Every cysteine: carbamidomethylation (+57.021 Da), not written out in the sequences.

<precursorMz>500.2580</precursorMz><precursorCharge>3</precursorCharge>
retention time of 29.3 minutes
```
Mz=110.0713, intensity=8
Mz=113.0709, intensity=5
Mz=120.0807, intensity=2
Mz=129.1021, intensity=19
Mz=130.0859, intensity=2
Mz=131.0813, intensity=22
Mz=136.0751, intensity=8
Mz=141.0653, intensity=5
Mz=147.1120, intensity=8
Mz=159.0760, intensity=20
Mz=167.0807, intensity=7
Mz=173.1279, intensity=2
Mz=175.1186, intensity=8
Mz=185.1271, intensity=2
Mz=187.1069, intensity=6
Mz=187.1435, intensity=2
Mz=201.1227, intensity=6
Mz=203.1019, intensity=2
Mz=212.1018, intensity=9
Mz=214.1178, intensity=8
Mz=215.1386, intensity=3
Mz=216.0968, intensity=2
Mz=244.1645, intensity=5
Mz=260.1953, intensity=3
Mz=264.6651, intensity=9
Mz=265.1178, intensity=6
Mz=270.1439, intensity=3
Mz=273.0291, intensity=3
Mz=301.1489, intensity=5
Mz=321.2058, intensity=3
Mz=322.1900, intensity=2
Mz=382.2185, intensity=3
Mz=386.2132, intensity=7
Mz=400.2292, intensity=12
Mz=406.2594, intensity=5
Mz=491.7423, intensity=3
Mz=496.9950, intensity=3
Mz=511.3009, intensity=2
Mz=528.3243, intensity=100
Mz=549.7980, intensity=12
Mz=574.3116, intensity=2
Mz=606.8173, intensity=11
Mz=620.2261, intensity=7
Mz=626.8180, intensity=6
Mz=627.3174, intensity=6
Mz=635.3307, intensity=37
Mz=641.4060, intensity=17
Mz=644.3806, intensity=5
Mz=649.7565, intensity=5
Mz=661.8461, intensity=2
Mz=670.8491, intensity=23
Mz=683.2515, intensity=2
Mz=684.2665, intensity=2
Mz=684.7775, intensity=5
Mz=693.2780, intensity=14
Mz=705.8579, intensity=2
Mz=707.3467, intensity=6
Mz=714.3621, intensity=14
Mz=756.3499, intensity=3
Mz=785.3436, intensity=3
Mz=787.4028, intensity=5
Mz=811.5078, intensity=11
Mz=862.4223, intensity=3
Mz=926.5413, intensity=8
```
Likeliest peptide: ASAGNGDDGLIPQRK
How sure: 99%
PTMs: none | Molecular formula: C61H103N21O23 | Monoisotopic mass: 1497.7536 Da | Precursor error: -0.9 ppm | Explained intensity: 66% | Backbone bonds with an ion: 10 of 14 | Order not shown by the fragments: G6-D7, G9-L10, P12-R14
Identified fragments: y1 +K 147.1120, y4 +PQR 528.3243, y4++ 264.6651, y5 +I 641.4060, y5++ 321.2058, y7 +GL 811.5078, y7++ 406.2594, y8 +D 926.5413, y10++ +GD 549.7980, y11++ +N 606.8173, y12++ +G 635.3307, y13++ +A 670.8491, y14++ +S 714.3621, b2 +AS 159.0760, y1-H2O 129.1021, y1-NH3 130.0859, y4-NH3 511.3009, y12-NH3++ 626.8180, y13-H2O++ 661.8461, y14-NH3++ 705.8579, b2-H2O 141.0653, b3-H2O 212.1018, a2 131.0813, int(SAG) 216.0968, int(PQR) 382.2185, y12-NH3++ iso1 627.3174

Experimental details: Sample from Homo sapiens. Note that fragmentation was by HCD.